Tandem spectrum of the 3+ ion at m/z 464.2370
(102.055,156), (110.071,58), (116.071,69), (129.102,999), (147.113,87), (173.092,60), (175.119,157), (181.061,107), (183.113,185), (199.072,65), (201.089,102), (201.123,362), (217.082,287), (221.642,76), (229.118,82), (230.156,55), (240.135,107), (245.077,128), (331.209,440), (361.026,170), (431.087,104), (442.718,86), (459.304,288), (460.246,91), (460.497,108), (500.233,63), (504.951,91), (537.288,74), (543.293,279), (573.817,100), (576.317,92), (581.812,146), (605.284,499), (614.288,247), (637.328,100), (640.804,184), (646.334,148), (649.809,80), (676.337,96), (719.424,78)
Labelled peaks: 147.113 [y1]; 719.424 [y7]; 573.817 [y11++]; 245.077 [b2]; 129.102 [y1-H2O]; 614.288 [b12-NH3++]; 217.082 [a2]; 102.055 [imm. E]
Candidate: DEAENLAMKGGKK
Chance of being right: 0.90
Runners-up: none found
Modified residues: none
Elemental formula: C57H99N17O21S
Calculated monoisotopic mass: 1389.6922 Da
Precursor error: -2.2 ppm
Share of listed intensity explained: 31%
Order not shown by the fragments: D1-E2, A3-L6, A7-K12

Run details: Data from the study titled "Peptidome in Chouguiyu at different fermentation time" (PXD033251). Source species: Siniperca chuatsi. The peptides under study were measured in the absence of a protease digestion step. Instrument: Q Exactive HF; fragmentation: HCD.